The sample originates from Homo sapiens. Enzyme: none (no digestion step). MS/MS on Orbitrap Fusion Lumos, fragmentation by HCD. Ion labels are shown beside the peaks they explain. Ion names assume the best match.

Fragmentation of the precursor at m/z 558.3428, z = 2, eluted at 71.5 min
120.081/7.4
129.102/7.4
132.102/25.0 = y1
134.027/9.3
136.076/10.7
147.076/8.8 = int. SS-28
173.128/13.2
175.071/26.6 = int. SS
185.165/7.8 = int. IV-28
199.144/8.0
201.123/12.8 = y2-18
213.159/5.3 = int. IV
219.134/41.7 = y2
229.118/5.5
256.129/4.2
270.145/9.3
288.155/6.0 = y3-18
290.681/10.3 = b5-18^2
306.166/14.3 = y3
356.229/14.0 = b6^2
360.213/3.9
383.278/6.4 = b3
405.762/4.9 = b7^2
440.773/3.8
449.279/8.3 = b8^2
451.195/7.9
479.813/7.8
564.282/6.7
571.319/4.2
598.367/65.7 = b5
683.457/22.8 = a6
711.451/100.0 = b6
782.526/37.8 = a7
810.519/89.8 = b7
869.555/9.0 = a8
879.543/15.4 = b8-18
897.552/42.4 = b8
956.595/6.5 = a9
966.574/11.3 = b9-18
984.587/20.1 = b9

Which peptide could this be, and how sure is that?
1. RLISQIVSSI	99%

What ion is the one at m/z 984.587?
m/z 984.587 = b9; the first 9 residues (RLISQIVSS), charge 1+.

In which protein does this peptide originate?
Tubulin alpha-1B chain (TUBA1B, P68363), residues 229 to 238 (other genes whose proteins hold it: 4).